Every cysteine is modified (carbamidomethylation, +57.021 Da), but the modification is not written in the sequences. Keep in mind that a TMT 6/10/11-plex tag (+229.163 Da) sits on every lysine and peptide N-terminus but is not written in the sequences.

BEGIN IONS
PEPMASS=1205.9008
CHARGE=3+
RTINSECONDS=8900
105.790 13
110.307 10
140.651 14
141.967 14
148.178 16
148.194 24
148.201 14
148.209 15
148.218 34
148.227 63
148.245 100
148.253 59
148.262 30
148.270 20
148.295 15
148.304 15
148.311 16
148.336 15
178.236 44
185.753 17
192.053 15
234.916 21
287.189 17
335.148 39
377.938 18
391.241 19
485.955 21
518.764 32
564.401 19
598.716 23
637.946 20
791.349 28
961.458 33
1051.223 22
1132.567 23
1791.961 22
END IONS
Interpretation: GHTELDTAFM(+15.99)YSDGQSESILGGLGLGLGGGDCR
Confidence in the match: tentative, 60%
Ion assignments:
| m/z | ion |
|---|---|
| 335.148 | y_2 |
| 961.458 | y_10 |
| 518.764 | b_8-H2O²⁺ |
| 791.349 | y_8 |
| 287.189 | b_1 |

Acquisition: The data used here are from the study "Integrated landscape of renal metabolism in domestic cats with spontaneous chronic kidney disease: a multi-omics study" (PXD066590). The sample material stems from Felis catus. Recorded for this sample: material: kidney cortex. Protease for the digest: trypsin. For these measurements the instrument was Orbitrap Fusion Lumos.